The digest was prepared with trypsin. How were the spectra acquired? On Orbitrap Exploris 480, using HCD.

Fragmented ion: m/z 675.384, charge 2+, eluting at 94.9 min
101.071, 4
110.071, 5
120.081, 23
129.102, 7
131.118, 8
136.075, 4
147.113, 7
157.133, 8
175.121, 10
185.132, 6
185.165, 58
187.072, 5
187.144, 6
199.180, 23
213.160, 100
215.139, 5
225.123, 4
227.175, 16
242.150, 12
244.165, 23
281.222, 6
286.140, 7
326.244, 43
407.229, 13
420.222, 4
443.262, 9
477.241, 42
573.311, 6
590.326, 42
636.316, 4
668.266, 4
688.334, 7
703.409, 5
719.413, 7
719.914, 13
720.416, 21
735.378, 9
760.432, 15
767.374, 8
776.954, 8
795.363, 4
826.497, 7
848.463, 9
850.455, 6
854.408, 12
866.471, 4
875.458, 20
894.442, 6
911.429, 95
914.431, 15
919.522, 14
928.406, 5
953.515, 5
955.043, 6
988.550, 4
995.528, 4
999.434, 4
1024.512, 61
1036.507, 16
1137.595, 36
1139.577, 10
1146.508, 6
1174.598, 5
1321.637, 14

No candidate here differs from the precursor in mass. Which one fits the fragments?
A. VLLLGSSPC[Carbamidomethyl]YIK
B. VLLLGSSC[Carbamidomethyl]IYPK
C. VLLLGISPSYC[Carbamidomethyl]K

The answer is B. Ion matches (b and y): 8 for A, 10 for B and 7 for C.

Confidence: probable
Peak labels: 129.102 (y1-H2O), 136.075 (Y immonium), 147.113 (y1), 185.165 (a2), 199.180 (internal-LL-CO), 213.160 (b2), 227.175 (internal-LL), 244.165 (y2), 326.244 (b3), 407.229 (y3), 767.374 (y6), 854.408 (y7), 911.429 (y8), 1024.512 (y9), 1137.595 (y10)
Apparently also in the isolation window: VLDASFYLPAQK, 2+, precursor 676.36. Ions: 443.262 (y4), 719.413 (y6), 866.471 (y7), 953.515 (y8), 1139.577 (y10)